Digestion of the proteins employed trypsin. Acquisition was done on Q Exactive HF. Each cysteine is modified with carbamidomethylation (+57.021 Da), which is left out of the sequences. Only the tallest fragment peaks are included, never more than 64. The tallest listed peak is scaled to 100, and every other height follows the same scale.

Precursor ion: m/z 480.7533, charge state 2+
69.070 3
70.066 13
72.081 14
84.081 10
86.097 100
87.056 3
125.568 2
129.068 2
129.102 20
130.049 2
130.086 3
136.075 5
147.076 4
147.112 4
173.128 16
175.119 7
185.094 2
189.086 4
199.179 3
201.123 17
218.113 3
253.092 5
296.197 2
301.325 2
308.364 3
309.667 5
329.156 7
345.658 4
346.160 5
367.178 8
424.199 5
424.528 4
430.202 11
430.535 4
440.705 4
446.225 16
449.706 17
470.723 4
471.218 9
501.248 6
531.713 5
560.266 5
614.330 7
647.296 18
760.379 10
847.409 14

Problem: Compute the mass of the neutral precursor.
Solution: 959.492 Da, i.e. (m/z − 1.00728) × 2.

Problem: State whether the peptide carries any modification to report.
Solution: No, there is none to report.

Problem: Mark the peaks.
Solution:
y(1) 147.112
y(4) 446.225
y(5) 560.266
y(6) 647.296
y(7) 760.379
y(8) 847.409
b(2) 201.123
y(1)-H2O 129.102
y(1)-NH3 130.086
b(3)-H2O 296.197
a(2) 173.128
Imm-P 70.066
Imm-K-NH3 84.081
Imm-L/I 86.097
Imm-N 87.056

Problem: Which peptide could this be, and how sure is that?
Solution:
1) ISISNPSDK, confident

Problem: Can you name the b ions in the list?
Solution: b2.

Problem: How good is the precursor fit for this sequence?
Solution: Using the theoretical m/z of 480.7535, one obtains an error of -0.3 ppm.